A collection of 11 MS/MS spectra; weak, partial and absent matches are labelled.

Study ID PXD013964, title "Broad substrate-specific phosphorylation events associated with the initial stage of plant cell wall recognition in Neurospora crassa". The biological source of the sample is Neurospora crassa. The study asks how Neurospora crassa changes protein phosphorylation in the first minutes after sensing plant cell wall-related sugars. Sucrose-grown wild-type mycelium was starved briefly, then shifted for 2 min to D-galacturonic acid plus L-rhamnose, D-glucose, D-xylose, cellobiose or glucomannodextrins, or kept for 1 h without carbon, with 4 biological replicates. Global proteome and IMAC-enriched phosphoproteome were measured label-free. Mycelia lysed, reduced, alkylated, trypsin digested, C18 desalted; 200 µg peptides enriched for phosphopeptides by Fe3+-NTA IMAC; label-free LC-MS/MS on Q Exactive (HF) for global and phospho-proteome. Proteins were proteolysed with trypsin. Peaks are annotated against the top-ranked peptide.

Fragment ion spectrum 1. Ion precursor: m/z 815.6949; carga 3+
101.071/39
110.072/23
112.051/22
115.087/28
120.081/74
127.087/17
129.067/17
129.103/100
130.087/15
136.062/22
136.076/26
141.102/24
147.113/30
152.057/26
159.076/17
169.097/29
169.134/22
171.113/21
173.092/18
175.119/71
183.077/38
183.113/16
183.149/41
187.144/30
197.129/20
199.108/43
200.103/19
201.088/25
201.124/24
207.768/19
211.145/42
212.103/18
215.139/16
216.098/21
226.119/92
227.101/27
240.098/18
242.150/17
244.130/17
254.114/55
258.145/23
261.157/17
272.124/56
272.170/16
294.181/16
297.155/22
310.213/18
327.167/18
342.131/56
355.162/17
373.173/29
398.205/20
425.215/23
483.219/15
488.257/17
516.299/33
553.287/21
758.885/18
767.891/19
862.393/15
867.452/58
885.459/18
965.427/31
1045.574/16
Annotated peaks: 101.071 -> imm. Q, 120.081 -> imm. F, 129.103 -> y(1)-H2O, 130.087 -> y(1)-NH3, 147.113 -> y(1), 173.092 -> y(3)-NH3^2+, 244.130 -> y(2)-NH3, 261.157 -> y(2), 862.393 -> y(7)
Peptide candidates:
#1 FTDSGIDVT[Phospho]LPEDLEEQNTNK [30%]
#2 FT[Phospho]DSGIDVTLPEDLEEQNTNK [15%]
#3 FTDS[Phospho]GIDVTLPEDLEEQNTNK [10%]
Too few site-determining ions to place the modification firmly.

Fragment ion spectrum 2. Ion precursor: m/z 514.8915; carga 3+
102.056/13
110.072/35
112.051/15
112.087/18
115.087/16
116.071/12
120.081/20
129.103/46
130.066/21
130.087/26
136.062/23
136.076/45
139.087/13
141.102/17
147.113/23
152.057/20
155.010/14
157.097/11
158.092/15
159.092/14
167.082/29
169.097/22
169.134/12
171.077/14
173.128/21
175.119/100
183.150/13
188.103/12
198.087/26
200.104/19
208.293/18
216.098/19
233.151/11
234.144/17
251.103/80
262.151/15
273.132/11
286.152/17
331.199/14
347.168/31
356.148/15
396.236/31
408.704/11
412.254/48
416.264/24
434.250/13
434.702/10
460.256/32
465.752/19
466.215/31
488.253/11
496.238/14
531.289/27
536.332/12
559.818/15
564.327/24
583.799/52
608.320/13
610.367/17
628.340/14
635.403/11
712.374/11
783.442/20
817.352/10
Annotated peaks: 102.056 -> imm. E, 112.087 -> imm. R-NH3, 136.076 -> imm. Y, 158.092 -> y(1)-NH3, 175.119 -> y(1), 251.103 -> a(2), 347.168 -> y(3), 460.256 -> y(4), 531.289 -> y(5), 583.799 -> y(11)-H3PO4^2+, 628.340 -> y(6), 817.352 -> b(7)-H3PO4
Peptide candidates:
#1 DYSREPS[Phospho]PALGDR [85%]
#2 DYS[Phospho]REPSPALGDR [15%]
Too few site-determining ions to place the modification firmly.

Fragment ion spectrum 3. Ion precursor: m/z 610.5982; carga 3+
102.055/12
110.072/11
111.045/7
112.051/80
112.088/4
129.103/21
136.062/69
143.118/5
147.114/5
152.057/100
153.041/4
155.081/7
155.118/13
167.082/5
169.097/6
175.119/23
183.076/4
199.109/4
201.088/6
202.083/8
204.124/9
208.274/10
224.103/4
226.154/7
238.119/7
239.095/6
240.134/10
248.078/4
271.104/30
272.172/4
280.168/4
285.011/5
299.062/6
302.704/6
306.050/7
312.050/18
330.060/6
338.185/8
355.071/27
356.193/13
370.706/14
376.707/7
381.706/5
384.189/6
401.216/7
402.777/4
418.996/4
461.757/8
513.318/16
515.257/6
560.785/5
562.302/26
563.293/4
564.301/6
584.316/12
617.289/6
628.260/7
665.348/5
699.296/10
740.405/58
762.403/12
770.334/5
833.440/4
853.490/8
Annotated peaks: 102.055 -> imm. E, 129.103 -> y(1)-H2O, 143.118 -> a(2), 147.114 -> y(1), 240.134 -> b(3)-H3PO4, 381.706 -> y(8)^2+, 564.301 -> y(6), 628.260 -> b(7)-H3PO4, 665.348 -> y(7), 699.296 -> b(8)-H3PO4, 762.403 -> y(8), 770.334 -> b(9)-H3PO4, 833.440 -> y(9)
Peptide candidates:
#1 AVS[Phospho]SDDAAAEAPTTSSAAK [55%]
#2 AVSS[Phospho]DDAAAEAPTTSSAAK [30%]
Too few site-determining ions to place the modification firmly.

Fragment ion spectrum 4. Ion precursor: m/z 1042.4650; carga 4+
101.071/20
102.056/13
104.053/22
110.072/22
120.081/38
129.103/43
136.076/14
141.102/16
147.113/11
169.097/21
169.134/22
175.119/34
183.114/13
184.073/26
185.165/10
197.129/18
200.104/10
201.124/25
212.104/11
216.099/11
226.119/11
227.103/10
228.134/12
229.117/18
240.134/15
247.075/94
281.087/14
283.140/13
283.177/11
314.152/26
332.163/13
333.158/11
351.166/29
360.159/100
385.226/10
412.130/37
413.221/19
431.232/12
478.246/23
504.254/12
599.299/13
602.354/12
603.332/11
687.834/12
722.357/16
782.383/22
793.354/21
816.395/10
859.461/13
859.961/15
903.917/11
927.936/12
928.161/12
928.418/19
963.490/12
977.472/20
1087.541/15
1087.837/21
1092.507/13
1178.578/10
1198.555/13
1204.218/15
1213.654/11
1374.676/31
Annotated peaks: 101.071 -> imm. Q, 102.056 -> imm. E, 104.053 -> imm. M, 110.072 -> imm. H, 175.119 -> y(1), 226.119 -> internal APG, 247.075 -> b(2), 283.140 -> internal PGQ, 283.177 -> internal PGK, 332.163 -> a(3), 360.159 -> b(3), 478.246 -> y(4), 687.834 -> y(13)^2+, 722.357 -> b(7)-H2O, 793.354 -> y(7), 977.472 -> y(9), 1092.507 -> y(10), 1374.676 -> y(13)
Peptide candidates:
#1 MDIVPPSS[Phospho]PPRPGQVDDADTEHDGQAPGKDAIAEDTAMR [40%]
#2 MDIVPPS[Phospho]SPPRPGQVDDADTEHDGQAPGKDAIAEDTAMR [15%]
Too few site-determining ions to place the modification firmly.

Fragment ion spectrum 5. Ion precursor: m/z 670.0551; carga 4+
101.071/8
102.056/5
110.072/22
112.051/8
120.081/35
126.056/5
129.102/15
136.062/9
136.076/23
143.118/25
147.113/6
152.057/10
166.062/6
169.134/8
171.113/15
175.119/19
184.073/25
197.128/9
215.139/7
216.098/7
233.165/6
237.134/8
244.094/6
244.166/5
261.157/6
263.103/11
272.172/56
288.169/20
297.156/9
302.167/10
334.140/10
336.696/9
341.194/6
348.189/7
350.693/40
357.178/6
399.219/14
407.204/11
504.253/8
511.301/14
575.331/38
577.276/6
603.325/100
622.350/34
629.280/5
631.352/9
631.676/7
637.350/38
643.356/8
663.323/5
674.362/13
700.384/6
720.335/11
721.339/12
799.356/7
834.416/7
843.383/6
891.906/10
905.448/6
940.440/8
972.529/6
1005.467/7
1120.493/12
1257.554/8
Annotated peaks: 101.071 -> imm. Q, 110.072 -> imm. H, 136.076 -> imm. Y, 143.118 -> internal GI-CO, 169.134 -> internal PV-CO, 171.113 -> internal GI, 175.119 -> y(1), 197.128 -> internal PV, 216.098 -> internal QS, 272.172 -> y(2), 297.156 -> internal PAQ, 302.167 -> b(5)^2+, 341.194 -> y(3)-H3PO4, 350.693 -> b(6)^2+, 399.219 -> b(7)^2+, 407.204 -> b(3), 504.253 -> b(4), 511.301 -> y(5)-H3PO4, 575.331 -> a(5), 603.325 -> b(5), 629.280 -> y(11)-H3PO4^2+, 674.362 -> y(6)-H3PO4, 700.384 -> b(6), 843.383 -> y(16)-H3PO4^2+, 891.906 -> y(17)-H3PO4^2+, 940.440 -> y(18)-H3PO4^2+, 1005.467 -> y(9)-H3PO4, 1120.493 -> y(10)-H3PO4, 1257.554 -> y(11)-H3PO4
Peptide candidates:
#1 SYRPVPPPAQSAAHDTDDYGIS[Phospho]PR [99%]

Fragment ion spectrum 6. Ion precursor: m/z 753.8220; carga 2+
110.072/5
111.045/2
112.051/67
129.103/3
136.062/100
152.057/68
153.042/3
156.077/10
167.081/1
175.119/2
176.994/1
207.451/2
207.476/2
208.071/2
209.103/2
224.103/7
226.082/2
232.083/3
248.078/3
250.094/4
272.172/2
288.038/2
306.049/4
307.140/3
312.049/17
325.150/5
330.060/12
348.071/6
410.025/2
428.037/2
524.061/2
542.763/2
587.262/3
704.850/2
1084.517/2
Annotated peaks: 110.072 -> imm. H, 156.077 -> y(1), 167.081 -> b(2)-H3PO4, 224.103 -> b(3)-H3PO4, 325.150 -> b(4)-H3PO4, 542.763 -> y(10)^2+, 587.262 -> y(5), 1084.517 -> y(10)
Peptide candidates:
#1 S[Phospho]PGTPGTNKPNGYH [85%]

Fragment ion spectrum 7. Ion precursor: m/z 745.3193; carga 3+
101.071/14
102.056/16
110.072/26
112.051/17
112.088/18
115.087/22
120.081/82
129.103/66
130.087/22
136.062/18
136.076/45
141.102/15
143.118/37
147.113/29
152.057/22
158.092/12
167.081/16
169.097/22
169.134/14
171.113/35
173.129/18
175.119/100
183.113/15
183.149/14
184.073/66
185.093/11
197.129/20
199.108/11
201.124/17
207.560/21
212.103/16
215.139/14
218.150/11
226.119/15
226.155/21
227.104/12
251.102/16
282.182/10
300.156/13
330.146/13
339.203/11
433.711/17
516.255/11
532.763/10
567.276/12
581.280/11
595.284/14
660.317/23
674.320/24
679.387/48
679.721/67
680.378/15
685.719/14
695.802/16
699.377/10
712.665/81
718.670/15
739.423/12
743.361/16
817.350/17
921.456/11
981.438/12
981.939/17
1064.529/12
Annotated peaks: 102.056 -> imm. E, 112.088 -> imm. R-NH3, 120.081 -> imm. F, 136.076 -> imm. Y, 158.092 -> y(1)-NH3, 175.119 -> y(1), 251.102 -> a(2), 282.182 -> internal PAL, 339.203 -> internal PALG, 433.711 -> y(7)^2+, 567.276 -> y(10)-H2O^2+, 595.284 -> y(5), 660.317 -> y(12)^2+, 712.665 -> prec-H3PO4^3+, 743.361 -> y(14)-H3PO4^2+, 817.350 -> b(7)-H3PO4, 981.438 -> y(8)
Peptide candidates:
#1 DYSREPS[Phospho]PALGDRDASFDR [85%]
#2 DYS[Phospho]REPSPALGDRDASFDR [5%]
Too few site-determining ions to place the modification firmly.

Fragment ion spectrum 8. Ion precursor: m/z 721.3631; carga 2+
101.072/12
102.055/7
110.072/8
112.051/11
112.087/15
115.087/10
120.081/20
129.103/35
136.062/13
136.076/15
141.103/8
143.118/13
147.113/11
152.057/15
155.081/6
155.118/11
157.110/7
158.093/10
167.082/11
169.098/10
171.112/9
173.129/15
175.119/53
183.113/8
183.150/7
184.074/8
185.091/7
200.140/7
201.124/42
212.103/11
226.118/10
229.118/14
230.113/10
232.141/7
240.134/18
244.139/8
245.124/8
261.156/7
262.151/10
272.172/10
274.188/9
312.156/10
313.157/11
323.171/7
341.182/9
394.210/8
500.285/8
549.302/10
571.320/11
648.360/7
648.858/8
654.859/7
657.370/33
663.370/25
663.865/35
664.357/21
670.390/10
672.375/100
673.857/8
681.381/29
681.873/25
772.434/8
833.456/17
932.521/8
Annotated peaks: 102.055 -> imm. E, 112.087 -> imm. R-NH3, 136.076 -> imm. Y, 157.110 -> y(1)-H2O, 158.093 -> y(1)-NH3, 173.129 -> a(2), 175.119 -> y(1), 183.113 -> b(2)-H2O, 201.124 -> b(2), 240.134 -> b(3)-H2O, 274.188 -> y(2), 341.182 -> b(4)-H3PO4, 500.285 -> y(4), 571.320 -> y(5), 670.390 -> y(6), 672.375 -> prec-H3PO4^2+, 833.456 -> y(7), 932.521 -> y(8)
Peptide candidates:
#1 SIGT[Phospho]AVYVAPEVR [70%]
#2 S[Phospho]IGTAVYVAPEVR [20%]
Too few site-determining ions to place the modification firmly.

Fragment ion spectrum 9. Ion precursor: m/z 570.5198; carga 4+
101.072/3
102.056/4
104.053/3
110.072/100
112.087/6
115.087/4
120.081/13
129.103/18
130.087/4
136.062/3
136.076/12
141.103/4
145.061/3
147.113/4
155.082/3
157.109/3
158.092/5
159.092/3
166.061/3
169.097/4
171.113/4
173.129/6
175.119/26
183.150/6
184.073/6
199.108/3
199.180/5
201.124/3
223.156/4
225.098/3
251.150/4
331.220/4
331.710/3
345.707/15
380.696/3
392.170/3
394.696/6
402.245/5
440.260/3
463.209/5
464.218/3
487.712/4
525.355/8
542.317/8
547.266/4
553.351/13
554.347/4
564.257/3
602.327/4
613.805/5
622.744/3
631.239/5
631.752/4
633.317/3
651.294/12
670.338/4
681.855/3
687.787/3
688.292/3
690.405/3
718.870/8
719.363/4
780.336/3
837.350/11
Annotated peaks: 101.072 -> imm. Q, 102.056 -> imm. E, 110.072 -> imm. H, 112.087 -> imm. R-NH3, 136.076 -> imm. Y, 145.061 -> b(2), 157.109 -> y(1)-H2O, 158.092 -> y(1)-NH3, 175.119 -> y(1), 331.220 -> y(2), 464.218 -> b(4), 547.266 -> b(5)-H3PO4, 613.805 -> y(10)^2+, 670.338 -> y(11)^2+, 718.870 -> y(12)^2+
Peptide candidates:
#1 SGYRT[Phospho]PTPLGQHIEESDRR [65%]
#2 SGYRTPT[Phospho]PLGQHIEESDRR [20%]
Too few site-determining ions to place the modification firmly.

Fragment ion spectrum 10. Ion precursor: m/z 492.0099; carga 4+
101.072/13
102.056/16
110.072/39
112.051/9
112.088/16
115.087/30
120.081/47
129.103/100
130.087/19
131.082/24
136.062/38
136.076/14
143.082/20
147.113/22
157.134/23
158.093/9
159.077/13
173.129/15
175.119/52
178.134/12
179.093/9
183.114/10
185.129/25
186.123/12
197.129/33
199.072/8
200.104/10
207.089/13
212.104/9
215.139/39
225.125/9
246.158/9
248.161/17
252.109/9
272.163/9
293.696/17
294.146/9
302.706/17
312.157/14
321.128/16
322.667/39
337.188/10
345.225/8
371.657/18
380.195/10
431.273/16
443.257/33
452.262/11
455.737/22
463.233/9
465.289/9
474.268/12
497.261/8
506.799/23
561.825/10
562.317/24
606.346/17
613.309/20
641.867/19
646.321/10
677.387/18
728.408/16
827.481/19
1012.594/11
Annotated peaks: 101.072 -> imm. Q, 102.056 -> a(1), 112.088 -> imm. R-NH3, 158.093 -> y(1)-NH3, 175.119 -> y(1), 215.139 -> a(2), 225.125 -> b(2)-H2O, 272.163 -> internal LSA, 312.157 -> b(3)-H2O, 431.273 -> y(3), 463.233 -> y(7)^2+, 506.799 -> y(9)-H3PO4^2+, 606.346 -> y(11)-H3PO4^2+, 641.867 -> y(12)-H3PO4^2+, 646.321 -> y(11)-H2O^2+, 677.387 -> y(13)-H3PO4^2+, 728.408 -> y(6)-H3PO4, 827.481 -> y(7)-H3PO4, 1012.594 -> y(9)-H3PO4
Peptide candidates:
#1 ELSALAAAQGKVS[Phospho]LDKQR [90%]

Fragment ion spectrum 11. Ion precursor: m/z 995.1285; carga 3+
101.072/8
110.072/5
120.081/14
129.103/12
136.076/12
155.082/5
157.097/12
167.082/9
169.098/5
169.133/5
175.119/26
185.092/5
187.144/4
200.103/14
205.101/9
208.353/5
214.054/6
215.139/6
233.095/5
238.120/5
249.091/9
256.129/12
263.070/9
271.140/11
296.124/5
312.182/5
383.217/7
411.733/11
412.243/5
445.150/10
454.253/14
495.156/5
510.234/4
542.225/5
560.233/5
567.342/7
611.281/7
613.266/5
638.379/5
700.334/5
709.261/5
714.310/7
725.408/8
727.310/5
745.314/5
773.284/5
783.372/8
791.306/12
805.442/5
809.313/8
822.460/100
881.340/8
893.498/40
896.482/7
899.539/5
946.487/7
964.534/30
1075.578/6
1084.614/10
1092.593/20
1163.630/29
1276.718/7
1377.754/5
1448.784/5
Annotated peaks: 101.072 -> imm. Q, 110.072 -> imm. H, 136.076 -> imm. Y, 169.098 -> internal AP, 175.119 -> y(1), 185.092 -> b(2)-CH4SO, 187.144 -> internal TI-CO, 200.103 -> internal AQ, 215.139 -> internal TI, 238.120 -> internal APS-H2O, 249.091 -> b(2), 256.129 -> internal APS, 271.140 -> internal AQA, 312.182 -> y(2), 383.217 -> y(3), 411.733 -> y(8)^2+, 454.253 -> y(4), 495.156 -> b(4), 567.342 -> y(5), 638.379 -> y(6), 725.408 -> y(7), 791.306 -> b(8)-H2O, 805.442 -> y(8)-NH3, 809.313 -> b(8), 822.460 -> y(8), 893.498 -> y(9), 964.534 -> y(10), 1075.578 -> y(11)-NH3, 1092.593 -> y(11), 1163.630 -> y(12), 1276.718 -> y(13), 1377.754 -> y(14), 1448.784 -> y(15)
Peptide candidates:
#1 TM[Oxidation]MDGGSLPS[Phospho]PTYTATIAQAAPSAIAAHR [70%]
#2 TM[Oxidation]MDGGSLPSPT[Phospho]YTATIAQAAPSAIAAHR [10%]
#3 TM[Oxidation]MDGGSLPSPTYT[Phospho]ATIAQAAPSAIAAHR [5%]
#4 TM[Oxidation]MDGGS[Phospho]LPSPTYTATIAQAAPSAIAAHR [5%]
Too few site-determining ions to place the modification firmly.